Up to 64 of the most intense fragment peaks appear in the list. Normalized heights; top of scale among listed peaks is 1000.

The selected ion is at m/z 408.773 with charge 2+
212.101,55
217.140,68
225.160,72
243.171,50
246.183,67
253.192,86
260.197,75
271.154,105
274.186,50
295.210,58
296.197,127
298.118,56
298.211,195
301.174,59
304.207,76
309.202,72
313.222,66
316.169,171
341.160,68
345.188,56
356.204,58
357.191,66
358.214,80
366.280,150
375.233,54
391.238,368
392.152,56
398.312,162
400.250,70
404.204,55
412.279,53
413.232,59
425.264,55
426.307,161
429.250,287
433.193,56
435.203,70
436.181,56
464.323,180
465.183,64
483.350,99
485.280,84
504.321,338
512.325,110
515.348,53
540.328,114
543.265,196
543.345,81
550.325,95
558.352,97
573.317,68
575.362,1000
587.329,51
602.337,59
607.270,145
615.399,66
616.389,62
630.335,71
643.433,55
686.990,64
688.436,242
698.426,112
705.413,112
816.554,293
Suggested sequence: KLALMLK, confident
Modified residues: none
Calculated mass: 815.5303 Da
Share of listed intensity explained: 48%
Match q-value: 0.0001
Source protein: Enoyl-CoA hydratase/isomerase family protein (BruAb1_0016, Q57FZ6)
Residues: 89-95
Taxon: Brucella abortus
What each peak is: y5 (575.362), y3 (391.238), y4 (504.321), internal-LALM (429.250), y6 (688.436), internal-LAL (298.211), internal-ALM (316.169), a4 (398.312), b4 (426.307), b3-17 (296.197), b5-17 (540.328), internal-LML (358.214), y2 (260.197), b2-17 (225.160), b3 (313.222), b3-18 (295.210), y2-17 (243.171)

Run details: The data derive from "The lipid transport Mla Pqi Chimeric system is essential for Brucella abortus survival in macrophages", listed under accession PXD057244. The sample was obtained from Brucella abortus. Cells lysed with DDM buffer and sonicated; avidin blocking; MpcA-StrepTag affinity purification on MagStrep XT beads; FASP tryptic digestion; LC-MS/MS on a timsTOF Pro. Sample conditions: material: cell lysate; extract: Strep-tag affinity pull-down of MpcA (MagStrep XT beads). For digestion, trypsin was used. The instrument in this experiment was timsTOF Pro.